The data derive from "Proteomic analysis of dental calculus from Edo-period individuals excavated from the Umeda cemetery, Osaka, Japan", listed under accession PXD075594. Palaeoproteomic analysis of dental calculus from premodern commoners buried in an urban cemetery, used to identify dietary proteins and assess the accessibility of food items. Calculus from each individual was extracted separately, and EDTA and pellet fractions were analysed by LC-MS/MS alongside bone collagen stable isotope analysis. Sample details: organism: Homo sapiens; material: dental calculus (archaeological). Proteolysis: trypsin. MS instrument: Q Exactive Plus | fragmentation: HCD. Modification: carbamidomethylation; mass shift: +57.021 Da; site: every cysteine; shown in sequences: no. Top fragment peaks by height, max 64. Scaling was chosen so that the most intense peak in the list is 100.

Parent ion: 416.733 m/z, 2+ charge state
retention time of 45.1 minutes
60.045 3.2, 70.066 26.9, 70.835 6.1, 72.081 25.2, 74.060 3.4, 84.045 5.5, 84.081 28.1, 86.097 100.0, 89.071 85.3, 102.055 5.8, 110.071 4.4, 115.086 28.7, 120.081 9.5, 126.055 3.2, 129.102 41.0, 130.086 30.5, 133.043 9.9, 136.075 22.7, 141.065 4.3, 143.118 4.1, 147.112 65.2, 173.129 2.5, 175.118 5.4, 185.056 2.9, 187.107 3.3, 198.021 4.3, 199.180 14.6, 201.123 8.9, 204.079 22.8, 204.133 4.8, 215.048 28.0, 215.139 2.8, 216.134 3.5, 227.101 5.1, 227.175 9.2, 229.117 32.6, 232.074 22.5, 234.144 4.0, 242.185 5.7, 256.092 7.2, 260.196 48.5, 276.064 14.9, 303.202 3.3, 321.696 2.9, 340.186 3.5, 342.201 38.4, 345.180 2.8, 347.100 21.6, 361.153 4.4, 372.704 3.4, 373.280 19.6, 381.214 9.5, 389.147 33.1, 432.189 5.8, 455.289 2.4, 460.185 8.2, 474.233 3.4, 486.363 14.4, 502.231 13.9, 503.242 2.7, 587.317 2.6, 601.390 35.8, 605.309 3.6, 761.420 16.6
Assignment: ACDIIIK [99%]
Modified residues: only the fixed ones
Chemical formula: C36H65N9O11S
Share of listed intensity explained: 66%
Bond coverage: 6 of 6
Neutral mass: 831.451 Da
Peaks accounted for: 84.08 = immonium K-NH3; 86.10 = immonium L/I; 129.10 = y1-H2O; 130.09 = y1-NH3; 133.04 = immonium C(cam); 147.11 = y1; 199.18 = internal II-CO; 201.12 = internal DI-CO; 204.08 = a2; 227.18 = internal II; 229.12 = internal DI; 232.07 = b2; 242.19 = y2-H2O; 260.20 = y2; 276.06 = internal CD; 342.20 = internal DII; 347.10 = b3; 372.70 = y6-NH3++; 373.28 = y3; 381.21 = y6++; 389.15 = internal CDI; 432.19 = a4; 460.19 = b4; 486.36 = y4; 502.23 = internal CDII; 601.39 = y5; 761.42 = y6